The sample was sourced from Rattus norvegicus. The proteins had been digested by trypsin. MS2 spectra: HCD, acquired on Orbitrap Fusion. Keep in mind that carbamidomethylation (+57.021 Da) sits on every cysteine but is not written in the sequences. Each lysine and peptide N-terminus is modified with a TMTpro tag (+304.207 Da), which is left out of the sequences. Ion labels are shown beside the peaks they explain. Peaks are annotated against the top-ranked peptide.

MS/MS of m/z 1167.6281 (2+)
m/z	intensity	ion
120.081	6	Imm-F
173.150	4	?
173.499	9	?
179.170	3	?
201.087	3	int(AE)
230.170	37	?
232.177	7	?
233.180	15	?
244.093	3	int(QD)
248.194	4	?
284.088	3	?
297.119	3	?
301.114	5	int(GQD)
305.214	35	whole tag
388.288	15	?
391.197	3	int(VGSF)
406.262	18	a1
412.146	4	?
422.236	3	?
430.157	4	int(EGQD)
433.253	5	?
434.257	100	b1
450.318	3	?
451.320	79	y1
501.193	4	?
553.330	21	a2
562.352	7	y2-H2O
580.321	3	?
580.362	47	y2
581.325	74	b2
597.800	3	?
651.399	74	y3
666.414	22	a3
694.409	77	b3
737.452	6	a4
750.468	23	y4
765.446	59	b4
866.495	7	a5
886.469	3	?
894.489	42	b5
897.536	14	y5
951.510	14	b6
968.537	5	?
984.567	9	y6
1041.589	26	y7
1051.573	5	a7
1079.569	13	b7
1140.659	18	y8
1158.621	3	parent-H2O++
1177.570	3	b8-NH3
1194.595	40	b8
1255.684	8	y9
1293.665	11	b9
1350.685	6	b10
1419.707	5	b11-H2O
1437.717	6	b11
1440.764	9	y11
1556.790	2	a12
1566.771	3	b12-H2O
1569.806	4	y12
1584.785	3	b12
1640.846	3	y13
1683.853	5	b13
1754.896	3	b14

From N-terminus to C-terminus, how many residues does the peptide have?
Residue count: 16.

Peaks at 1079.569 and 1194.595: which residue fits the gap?
Measured gap 115.026 versus residue mass 115.027: a match to aspartate (D).

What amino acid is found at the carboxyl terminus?
It is lysine (K).

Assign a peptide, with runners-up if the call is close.
- EFLAEGQDVGSFVAEK - high

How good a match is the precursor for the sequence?
m/z calculated: 1167.6273. Resulting error: +0.7 ppm.

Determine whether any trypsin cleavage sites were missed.
No, none.